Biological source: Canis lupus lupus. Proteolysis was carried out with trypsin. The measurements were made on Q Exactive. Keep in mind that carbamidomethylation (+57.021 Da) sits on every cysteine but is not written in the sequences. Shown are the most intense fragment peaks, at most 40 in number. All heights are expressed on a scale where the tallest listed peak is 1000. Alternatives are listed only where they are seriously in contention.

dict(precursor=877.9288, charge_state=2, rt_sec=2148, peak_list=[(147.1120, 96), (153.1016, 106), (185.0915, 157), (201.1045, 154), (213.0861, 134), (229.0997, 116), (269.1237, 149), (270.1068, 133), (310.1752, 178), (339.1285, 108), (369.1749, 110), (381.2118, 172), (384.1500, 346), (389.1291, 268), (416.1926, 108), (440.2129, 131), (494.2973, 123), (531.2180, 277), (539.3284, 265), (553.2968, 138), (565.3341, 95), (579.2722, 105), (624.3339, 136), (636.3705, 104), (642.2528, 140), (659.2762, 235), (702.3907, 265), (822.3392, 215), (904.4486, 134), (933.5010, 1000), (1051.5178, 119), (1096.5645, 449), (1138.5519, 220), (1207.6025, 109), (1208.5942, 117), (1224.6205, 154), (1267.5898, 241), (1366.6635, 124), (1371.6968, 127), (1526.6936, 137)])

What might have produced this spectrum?
DPGNFQYPAEAALAYK, probable

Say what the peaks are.
y1: 147.1120
y2: 310.1752
y3: 381.2118
y4: 494.2973
y5: 565.3341
y6: 636.3705
y9: 933.5010
y10: 1096.5645
y11: 1224.6205
y12: 1371.6968
b2: 213.0861
b3: 270.1068
b4: 384.1500
b5: 531.2180
b6: 659.2762
b7: 822.3392
y11-NH3: 1207.6025
b6-NH3: 642.2528
a2: 185.0915
int. PGN: 269.1237
int. PAEA: 369.1749
int. PGNF: 416.1926
int. PAEAA: 440.2129
int. PAEAAL: 553.2968

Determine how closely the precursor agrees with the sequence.
The computed m/z is 877.9229; the error is therefore +6.8 ppm.

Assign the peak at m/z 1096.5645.
m/z 1096.5645 is labelled y10, which refers to the last 10 residues (YPAEAALAYK), charge 1+.

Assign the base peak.
The peak at m/z 933.5010 is the ion y9, which here means the last 9 residues (PAEAALAYK), charge 1+.

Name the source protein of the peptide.
NAD(P)H dehydrogenase [quinone] 1 (NQO1, A0A8C0N5K1), residues 323 to 338; the same sequence is also encoded elsewhere (other genes: 4).